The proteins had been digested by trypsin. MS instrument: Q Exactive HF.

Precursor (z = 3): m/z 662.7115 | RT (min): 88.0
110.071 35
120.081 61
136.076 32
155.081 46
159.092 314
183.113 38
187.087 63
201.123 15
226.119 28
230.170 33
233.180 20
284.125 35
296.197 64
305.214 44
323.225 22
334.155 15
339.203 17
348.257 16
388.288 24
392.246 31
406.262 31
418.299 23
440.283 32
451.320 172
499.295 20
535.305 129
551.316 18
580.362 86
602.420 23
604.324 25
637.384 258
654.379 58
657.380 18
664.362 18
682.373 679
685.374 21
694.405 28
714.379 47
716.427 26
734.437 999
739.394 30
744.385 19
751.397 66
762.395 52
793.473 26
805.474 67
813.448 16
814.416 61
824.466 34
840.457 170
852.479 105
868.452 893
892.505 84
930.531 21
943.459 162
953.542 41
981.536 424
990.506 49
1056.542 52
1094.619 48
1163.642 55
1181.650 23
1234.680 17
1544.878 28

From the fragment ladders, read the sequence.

The neutral mass calculated from the precursor m/z 662.7115 and charge 3+ is 1985.113 Da.

The y series is read from the C-terminus and starts from water plus a proton (19.018):
y1 451.320: +432.302 = K(+304.21)
y2 580.362: +129.042 = E
y3 637.384: +57.022 = G
y4 734.437: +97.053 = P
y5 805.474: +71.037 = A
y6 892.505: +87.031 = S
Difference between MH+ and the last y ion: 1093.61 = residues not identified by this step

b series, read from the N-terminus, starting from a proton (1.007):
b1 406.262: +405.255 = T with the terminal +304.21
b2 535.305: +129.043 = E
b3 682.373: +147.068 = F
b4 868.452: +186.079 = W
b5 981.536: +113.084 = L/I
b6 1094.619: +113.083 = L/I
b7 1181.650: +87.031 = S

Assigned peptide [TMTpro]-TEFWLISAPGEK[TMTpro], theoretical mass 1985.112 Da. Telling L from I takes more than these masses.

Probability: 0.99
Explained peaks: imm F (120.081), int PG (155.081), imm W (159.092), int IS-H2O (183.113), int IS (201.123), int APG (226.119), int PGE (284.125), cleaved tag (305.214), int FW (334.155), b1 (406.262), y1 (451.320), b2 (535.305), y2 (580.362), y3 (637.384), a3 (654.379), b3-H2O (664.362), b3 (682.373), y4-H2O (716.427), y4 (734.437), y5 (805.474), a4 (840.457), b4 (868.452), y6 (892.505), a5 (953.542), b5 (981.536), b6 (1094.619), b7-H2O (1163.642), b7 (1181.650), b8-H2O (1234.680)